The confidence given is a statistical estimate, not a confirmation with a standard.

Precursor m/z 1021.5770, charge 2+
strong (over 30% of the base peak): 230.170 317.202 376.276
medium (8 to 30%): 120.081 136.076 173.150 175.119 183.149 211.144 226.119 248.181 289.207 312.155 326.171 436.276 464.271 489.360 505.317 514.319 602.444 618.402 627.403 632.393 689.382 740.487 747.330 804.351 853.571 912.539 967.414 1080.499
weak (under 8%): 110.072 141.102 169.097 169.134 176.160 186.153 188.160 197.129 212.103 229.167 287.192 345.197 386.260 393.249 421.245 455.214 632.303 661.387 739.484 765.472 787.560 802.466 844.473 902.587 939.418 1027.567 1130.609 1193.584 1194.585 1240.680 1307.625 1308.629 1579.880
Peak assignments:
y1 +K[+229.1629]	376.28
y2 +E	505.32
y3 +L	618.40
y4 +F	765.47
y5 +F	912.54
y6 +D	1027.57
y9 +GGV	1240.68
b1 +[+229.1629]-S	317.20
b2 +F	464.27
b4 +PQ	689.38
b5 +I	802.47
b9	1130.61
a1	289.21
a2	436.28
a4	661.39
F immonium	120.08
intact tag	230.17
Proposed peptide: [+229.1629]-SFPQIGGVDFFLEK[+229.1629] (confident, 99%)
Mods: a TMT 6/10/11-plex tag on the N-terminus and a TMT 6/10/11-plex tag on K14
Formula: C92[13C]8H150N18[15N]2O25
Precursor mass error: +5.1 ppm
Matched intensity: 44%
Protein: 4-diphosphocytidyl-2-C-methyl-D-erythritol kinase (ispE, Q31RH7)
Species: Synechococcus elongatus
Precursor neutral mass: 2041.139 Da
Order not shown by the fragments: P3-Q4, G6-V8

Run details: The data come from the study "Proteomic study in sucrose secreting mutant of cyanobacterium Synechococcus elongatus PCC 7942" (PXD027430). Sample organism: Synechococcus elongatus PCC 7942 = FACHB-805. Conditions of this sample: strain: PCC 7942. Cleavage enzyme: trypsin. Run on Q Exactive HF.